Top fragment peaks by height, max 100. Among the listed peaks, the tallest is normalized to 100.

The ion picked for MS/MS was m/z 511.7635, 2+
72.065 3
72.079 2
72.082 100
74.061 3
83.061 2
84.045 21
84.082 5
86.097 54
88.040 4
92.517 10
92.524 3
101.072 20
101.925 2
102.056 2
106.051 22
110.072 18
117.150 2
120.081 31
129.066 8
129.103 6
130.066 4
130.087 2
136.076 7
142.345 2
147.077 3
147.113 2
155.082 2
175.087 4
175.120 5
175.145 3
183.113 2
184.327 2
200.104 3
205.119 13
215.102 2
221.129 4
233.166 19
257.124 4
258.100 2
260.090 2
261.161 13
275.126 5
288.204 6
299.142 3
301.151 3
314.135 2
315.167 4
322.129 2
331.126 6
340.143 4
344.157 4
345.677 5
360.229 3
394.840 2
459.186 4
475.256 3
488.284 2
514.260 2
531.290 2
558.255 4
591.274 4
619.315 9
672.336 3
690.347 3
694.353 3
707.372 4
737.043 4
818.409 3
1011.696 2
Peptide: FLVDSGAQVS [confident, 99%]
PTMs: none; Theoretical neutral mass: 1021.5080 Da; Intensity explained: 68%; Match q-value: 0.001; Neutral mass: 1021.512 Da
Peak annotations:
mz,ion
72.082,imm(V)
84.045,imm(Q-17)
86.097,imm(L/I)
88.040,y(1)-18
101.072,imm(Q)
106.051,y(1)
120.081,imm(F)
129.066,GA internal
200.104,AQ internal
205.119,y(2)
215.102,VD internal
233.166,a(2)
257.124,GAQ internal
260.090,DSG internal
261.161,b(2)
315.167,y(3)-18
331.126,DSGA internal
344.157,SGAQ internal
360.229,b(3)
475.256,b(4)
619.315,b(6)
672.336,b(7)-18
690.347,b(7)
818.409,b(8)

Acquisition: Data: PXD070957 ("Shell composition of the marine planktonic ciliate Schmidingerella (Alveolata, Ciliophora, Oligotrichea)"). Experimental condition: organism: Schmidingerella; strain: SPMC 176; material: shells; medium: artificial seawater with f/2 medium, fed Heterocapsa triquetra and Isochrysis galbana; extract: proteinase K then trypsin digest. Digestion: trypsin. These are HCD spectra acquired on Q Exactive.